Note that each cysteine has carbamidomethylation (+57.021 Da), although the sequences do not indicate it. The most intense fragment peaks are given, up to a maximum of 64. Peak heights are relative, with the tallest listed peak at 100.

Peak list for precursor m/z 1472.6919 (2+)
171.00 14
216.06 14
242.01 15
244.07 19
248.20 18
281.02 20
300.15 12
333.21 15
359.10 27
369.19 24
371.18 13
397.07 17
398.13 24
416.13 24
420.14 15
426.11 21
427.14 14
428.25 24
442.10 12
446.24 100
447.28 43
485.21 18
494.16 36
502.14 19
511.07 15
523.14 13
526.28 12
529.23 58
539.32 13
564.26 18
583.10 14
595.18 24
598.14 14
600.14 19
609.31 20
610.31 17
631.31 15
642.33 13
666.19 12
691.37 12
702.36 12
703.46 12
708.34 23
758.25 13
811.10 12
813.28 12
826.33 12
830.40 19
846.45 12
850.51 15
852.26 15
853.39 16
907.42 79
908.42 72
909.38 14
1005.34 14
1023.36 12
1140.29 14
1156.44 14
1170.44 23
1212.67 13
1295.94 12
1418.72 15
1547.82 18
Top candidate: NEDGLAELTNLDIETFFDPNSYPTTK (prob. 0.90)
Mods: none
Monoisotopic mass: 2943.3662 Da
Error: +1.0 ppm
Explained intensity: 36%
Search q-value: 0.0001
Protein match: Lipase (Tery_3878, Q10XV8)
Protein positions: 445-470
Stretches of unproven order: N1-E2, E7-L11, I13-D18, P19-S21, P23-T24, T25-K26
Matched peaks: [(216.06, "a2"), (244.07, "b2"), (248.20, "y2"), (359.10, "b3"), (398.13, "b4-H2O"), (416.13, "b4"), (428.25, "y4-H2O"), (446.24, "y4"), (529.23, "b5"), (600.14, "b6"), (609.31, "y5"), (830.40, "y14²⁺"), (907.42, "y8"), (1170.44, "b11")]

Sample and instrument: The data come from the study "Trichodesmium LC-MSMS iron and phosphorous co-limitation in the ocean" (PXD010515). This one is from Trichodesmium erythraeum IMS101. The sample: strain: IMS101. Digestion enzyme: trypsin. The measurements were made on Orbitrap Fusion. Fragment masses are of low resolution, good to about 0.5 m/z.